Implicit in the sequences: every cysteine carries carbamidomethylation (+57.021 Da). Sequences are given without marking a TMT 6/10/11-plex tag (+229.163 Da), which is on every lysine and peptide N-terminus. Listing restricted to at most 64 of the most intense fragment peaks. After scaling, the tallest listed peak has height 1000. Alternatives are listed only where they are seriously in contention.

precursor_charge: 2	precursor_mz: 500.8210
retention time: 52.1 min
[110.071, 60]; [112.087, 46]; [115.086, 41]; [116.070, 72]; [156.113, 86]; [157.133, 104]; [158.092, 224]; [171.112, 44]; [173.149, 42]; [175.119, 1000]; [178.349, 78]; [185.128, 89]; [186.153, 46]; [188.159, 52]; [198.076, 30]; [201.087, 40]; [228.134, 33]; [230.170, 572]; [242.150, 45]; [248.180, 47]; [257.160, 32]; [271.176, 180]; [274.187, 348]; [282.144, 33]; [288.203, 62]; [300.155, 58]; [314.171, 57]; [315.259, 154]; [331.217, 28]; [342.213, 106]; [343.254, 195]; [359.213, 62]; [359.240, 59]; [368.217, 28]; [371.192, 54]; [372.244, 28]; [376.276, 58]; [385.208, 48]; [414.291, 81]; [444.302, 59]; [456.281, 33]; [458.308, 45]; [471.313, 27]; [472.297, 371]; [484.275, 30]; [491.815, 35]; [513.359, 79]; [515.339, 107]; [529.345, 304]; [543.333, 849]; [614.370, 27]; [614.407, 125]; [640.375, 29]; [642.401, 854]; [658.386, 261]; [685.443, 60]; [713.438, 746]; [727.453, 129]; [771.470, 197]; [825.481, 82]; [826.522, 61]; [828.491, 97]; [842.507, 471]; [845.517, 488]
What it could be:
1. LEAVALR [99%]
Calculated mass: 999.6280 Da | Precursor mass error: -0.5 ppm | Bonds covered: 6 of 6 | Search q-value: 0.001 | Residues whose order the peaks leave open: none
Fragment annotation: y1 at 175.119 | b4 at 642.401 | b3 at 543.333 | b5 at 713.438 | intact tag at 230.170 | b2 at 472.297 | y5 at 529.345 | y6 at 658.386 | y1-17 at 158.092 | b1 at 343.254 | y2-17 at 271.176 | a1 at 315.259 | a4 at 614.407 | a3 at 515.339 | y3-17 at 342.213 | internal AL-28 at 157.133 | internal AL at 185.128 | y2 at 288.203 | b6 at 826.522 | a5 at 685.443 | y3 at 359.240 | a2 at 444.302 | internal EAV at 300.155 | internal EAVA at 371.192 | imm R-17 at 112.087 | internal AVA at 242.150 | y4 at 458.308 | internal AV at 171.112 | internal EA at 201.087 | parent-18^2+ at 491.815 | internal EAV-18 at 282.144 | y6-18 at 640.375

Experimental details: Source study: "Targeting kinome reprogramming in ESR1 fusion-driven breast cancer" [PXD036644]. Organisms in this study: Homo sapiens and Mus musculus. Sample details: material: patient-derived xenograft tumor; clinical group: ER-positive breast cancer; fraction: 05. Enzyme used for proteolysis: trypsin. MS instrument: LTQ Orbitrap | fragmentation: HCD.